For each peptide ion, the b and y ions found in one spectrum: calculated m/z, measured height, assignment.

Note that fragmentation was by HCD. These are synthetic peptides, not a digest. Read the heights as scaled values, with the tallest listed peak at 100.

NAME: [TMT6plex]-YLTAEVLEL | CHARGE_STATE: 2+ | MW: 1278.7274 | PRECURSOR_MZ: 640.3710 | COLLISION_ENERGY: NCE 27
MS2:
132.102 [3%] y1
261.145 [11%] y2
374.229 [7%] y3
506.318 [2%] b2
607.365 [3%] b3
678.402 [8%] b4
807.445 [70%] b5
906.513 [100%] b6
1019.597 [37%] b7
1148.640 [7%] b8
//

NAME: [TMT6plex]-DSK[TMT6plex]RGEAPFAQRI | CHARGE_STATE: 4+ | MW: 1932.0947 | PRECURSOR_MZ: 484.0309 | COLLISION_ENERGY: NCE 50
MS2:
132.102 [11%] y1
288.203 [10%] y2
315.868 [20%] b4³⁺
334.875 [11%] b5³⁺
345.197 [67%] b1
377.889 [100%] b6³⁺
382.212 [6%] y10³⁺
395.247 [52%] b3²⁺
401.568 [32%] b7³⁺
416.262 [16%] y3
432.229 [15%] b2
433.919 [48%] b8³⁺
482.942 [19%] b9³⁺
487.299 [45%] y4
506.621 [8%] b10³⁺
549.307 [7%] b11³⁺
566.330 [36%] b6²⁺
572.815 [10%] y10²⁺
601.848 [13%] b7²⁺
634.367 [45%] y5
650.375 [12%] b8²⁺
723.909 [9%] b9²⁺
731.420 [32%] y6
802.457 [10%] y7
931.500 [5%] y8
988.521 [10%] y9
//

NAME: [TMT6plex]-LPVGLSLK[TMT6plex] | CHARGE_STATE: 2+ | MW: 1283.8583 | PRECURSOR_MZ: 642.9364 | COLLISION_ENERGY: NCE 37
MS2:
343.254 [78%] b1
376.276 [21%] y1
440.307 [4%] b2
471.813 [7%] y7²⁺
489.360 [10%] y2
539.375 [6%] b3
576.392 [23%] y3
596.397 [5%] b4
689.476 [6%] y4
709.481 [5%] b5
746.497 [28%] y5
796.513 [4%] b6
845.566 [8%] y6
909.597 [3%] b7
942.619 [100%] y7
//

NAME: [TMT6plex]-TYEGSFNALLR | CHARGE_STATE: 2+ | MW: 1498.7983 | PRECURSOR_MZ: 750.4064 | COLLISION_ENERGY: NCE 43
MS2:
175.119 [100%] y1
288.203 [14%] y2
331.218 [39%] b1
367.221 [5%] y6²⁺
401.287 [8%] y3
472.324 [10%] y4
494.281 [17%] b2
586.367 [5%] y5
623.324 [23%] b3
680.345 [19%] b4
733.436 [5%] y6
767.377 [47%] b5
820.468 [4%] y7
877.489 [28%] y8
914.446 [21%] b6
1006.532 [8%] y9
1028.489 [30%] b7
1099.526 [15%] b8
1169.595 [13%] y10
1212.610 [4%] b9
//

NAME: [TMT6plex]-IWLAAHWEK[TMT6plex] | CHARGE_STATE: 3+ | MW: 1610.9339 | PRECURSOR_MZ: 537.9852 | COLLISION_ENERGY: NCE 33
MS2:
343.254 [23%] b1
346.202 [7%] y3²⁺
376.276 [58%] y1
414.732 [85%] y4²⁺
450.250 [10%] y5²⁺
461.279 [63%] b6²⁺
485.769 [4%] y6²⁺
505.318 [100%] y2
529.334 [16%] b2
542.311 [2%] y7²⁺
554.319 [12%] b7²⁺
618.840 [6%] b8²⁺
635.351 [5%] y8²⁺
642.418 [22%] b3
691.398 [91%] y3
713.455 [44%] b4
784.492 [80%] b5
828.457 [7%] y4
899.494 [3%] y5
921.551 [7%] b6
970.531 [2%] y6
//

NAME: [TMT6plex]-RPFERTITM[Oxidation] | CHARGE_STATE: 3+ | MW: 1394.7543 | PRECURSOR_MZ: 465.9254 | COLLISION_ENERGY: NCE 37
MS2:
166.053 [100%] y1
193.639 [82%] b1²⁺
267.101 [35%] y2
315.700 [12%] b3²⁺
380.221 [59%] b4²⁺
386.271 [35%] b1
458.272 [29%] b5²⁺
508.796 [59%] b6²⁺
565.338 [18%] b7²⁺
615.861 [53%] b8²⁺
759.435 [12%] b4
//

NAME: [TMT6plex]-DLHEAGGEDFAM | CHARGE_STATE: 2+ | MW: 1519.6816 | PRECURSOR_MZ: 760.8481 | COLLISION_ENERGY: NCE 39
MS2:
150.058 [19%] y1
221.095 [10%] y2
345.197 [77%] b1
426.724 [46%] b6²⁺
455.235 [37%] b7²⁺
458.281 [100%] b2
519.756 [16%] b8²⁺
577.270 [44%] b9²⁺
595.340 [61%] b3
724.383 [30%] b4
795.420 [9%] b5
852.441 [4%] b6
909.463 [3%] b7
1038.505 [3%] b8
1153.532 [5%] b9
//

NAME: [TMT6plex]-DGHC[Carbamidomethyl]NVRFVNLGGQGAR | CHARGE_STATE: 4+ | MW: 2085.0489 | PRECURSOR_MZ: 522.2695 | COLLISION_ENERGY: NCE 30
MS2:
175.119 [19%] y1
216.122 [1%] y4²⁺
244.632 [4%] y5²⁺
246.156 [3%] y2
270.142 [11%] b3²⁺
303.178 [19%] y3
329.685 [3%] y7²⁺
345.197 [7%] b1
350.158 [4%] b4²⁺
356.845 [6%] b7³⁺
402.219 [6%] b2
405.868 [6%] b8³⁺
407.179 [6%] b5²⁺
431.236 [10%] y4
438.891 [6%] b9³⁺
476.905 [47%] b10³⁺
488.258 [27%] y5
509.775 [3%] y10²⁺
514.600 [10%] b11³⁺
533.607 [7%] b12³⁺
534.764 [4%] b7²⁺
539.278 [11%] b3
545.279 [64%] y6
552.614 [3%] b13³⁺
587.826 [4%] y11²⁺
608.298 [9%] b8²⁺
637.360 [9%] y12²⁺
657.832 [14%] b9²⁺
694.381 [13%] y13²⁺
714.854 [100%] b10²⁺
771.396 [9%] b11²⁺
772.406 [9%] y8
774.397 [21%] y14²⁺
799.907 [10%] b12²⁺
828.417 [7%] b13²⁺
//

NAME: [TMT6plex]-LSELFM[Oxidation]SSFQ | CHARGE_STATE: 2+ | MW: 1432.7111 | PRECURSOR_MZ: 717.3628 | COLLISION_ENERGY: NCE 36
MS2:
147.076 [5%] y1
294.145 [3%] y2
343.254 [4%] b1
430.286 [4%] b2
559.329 [31%] b3
672.413 [91%] b4
819.481 [100%] b5
966.517 [15%] b6
1053.549 [6%] b7
1140.581 [6%] b8
//

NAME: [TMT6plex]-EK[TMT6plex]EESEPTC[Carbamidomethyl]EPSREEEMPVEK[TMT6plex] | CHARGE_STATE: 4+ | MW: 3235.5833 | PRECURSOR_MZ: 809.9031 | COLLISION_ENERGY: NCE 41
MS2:
351.223 [10%] y4²⁺
358.739 [6%] b2²⁺
359.213 [23%] b1
376.276 [65%] y1
423.260 [27%] b3²⁺
487.782 [41%] b4²⁺
505.318 [64%] y2
531.298 [28%] b5²⁺
595.819 [81%] b6²⁺
604.387 [24%] y3
644.345 [21%] b7²⁺
673.335 [8%] b13³⁺
688.358 [8%] y9²⁺
694.869 [16%] b8²⁺
701.440 [100%] y4
716.349 [3%] b14³⁺
716.471 [4%] b2
759.363 [7%] b15³⁺
774.884 [16%] b9²⁺
780.400 [49%] y11²⁺
802.378 [28%] b16³⁺
832.480 [27%] y5
839.406 [40%] b10²⁺
844.922 [3%] y12²⁺
845.513 [6%] b3
846.058 [6%] b17³⁺
878.409 [3%] b18³⁺
924.937 [7%] y13²⁺
931.448 [3%] b12²⁺
960.133 [5%] y20³⁺
961.523 [12%] y6
974.556 [12%] b4
975.461 [11%] y14²⁺
1009.499 [5%] b13²⁺
1023.987 [40%] y15²⁺
1061.588 [9%] b5
1088.509 [6%] y16²⁺
1090.565 [6%] y7
1132.025 [6%] y17²⁺
1138.541 [8%] b15²⁺
1190.630 [26%] b6
1196.546 [3%] y18²⁺
1203.063 [21%] b16²⁺
1219.608 [5%] y8
1268.583 [9%] b17²⁺
1677.804 [4%] b10
//

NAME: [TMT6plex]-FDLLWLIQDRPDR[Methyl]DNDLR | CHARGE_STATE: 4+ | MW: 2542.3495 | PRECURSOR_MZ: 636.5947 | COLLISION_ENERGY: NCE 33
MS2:
175.119 [19%] y1
288.203 [100%] y2
377.239 [3%] b1
390.871 [60%] y9³⁺
401.712 [33%] y6²⁺
492.266 [58%] b2
507.752 [8%] y8²⁺
517.273 [8%] y4
547.289 [7%] y13³⁺
585.802 [9%] y9²⁺
605.350 [70%] b3
609.315 [6%] y14³⁺
638.026 [4%] b13³⁺
676.369 [8%] b14³⁺
684.704 [8%] y16³⁺
707.345 [7%] y11²⁺
718.434 [85%] b4
752.725 [74%] b16³⁺
763.887 [14%] y12²⁺
790.420 [5%] b17³⁺
820.429 [14%] y13²⁺
871.477 [18%] b12²⁺
904.513 [32%] b5
1017.597 [12%] b6
//

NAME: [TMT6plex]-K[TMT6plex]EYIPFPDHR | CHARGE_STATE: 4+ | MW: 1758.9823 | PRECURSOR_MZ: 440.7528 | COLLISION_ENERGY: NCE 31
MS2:
175.119 [12%] y1
262.632 [9%] y4²⁺
294.218 [1%] b1²⁺
312.178 [55%] y2
358.739 [29%] b2²⁺
427.205 [5%] y3
440.271 [88%] b3²⁺
496.813 [100%] b4²⁺
524.258 [32%] y4
545.339 [4%] b5²⁺
618.873 [4%] b6²⁺
671.326 [3%] y5
768.379 [4%] y6
879.534 [2%] b3
992.618 [1%] b4
//

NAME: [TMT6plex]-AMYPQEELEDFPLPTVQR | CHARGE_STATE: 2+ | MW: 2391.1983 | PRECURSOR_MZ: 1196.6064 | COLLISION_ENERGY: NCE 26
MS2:
175.119 [8%] y1
301.207 [15%] b1
303.178 [5%] y2
402.246 [3%] y3
432.248 [32%] b2
595.311 [89%] b3
600.346 [23%] y5
713.430 [2%] y6
810.483 [23%] y7
820.422 [4%] b5
899.455 [5%] y15²⁺
949.465 [9%] b6
957.552 [100%] y8
980.986 [3%] y16²⁺
1072.579 [10%] y9
1078.508 [6%] b7
1191.592 [5%] b8
1201.621 [5%] y10
1314.705 [4%] y11
1435.661 [37%] b10
1443.748 [3%] y12
1582.730 [6%] b11
1797.902 [10%] y15
//

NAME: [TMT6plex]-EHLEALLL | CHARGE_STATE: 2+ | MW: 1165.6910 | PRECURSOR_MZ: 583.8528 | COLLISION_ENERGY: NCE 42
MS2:
132.102 [2%] y1
245.186 [6%] y2
359.213 [12%] b1
369.703 [100%] b4²⁺
405.221 [61%] b5²⁺
496.272 [74%] b2
609.356 [11%] b3
738.398 [20%] b4
809.435 [17%] b5
922.520 [2%] b6
//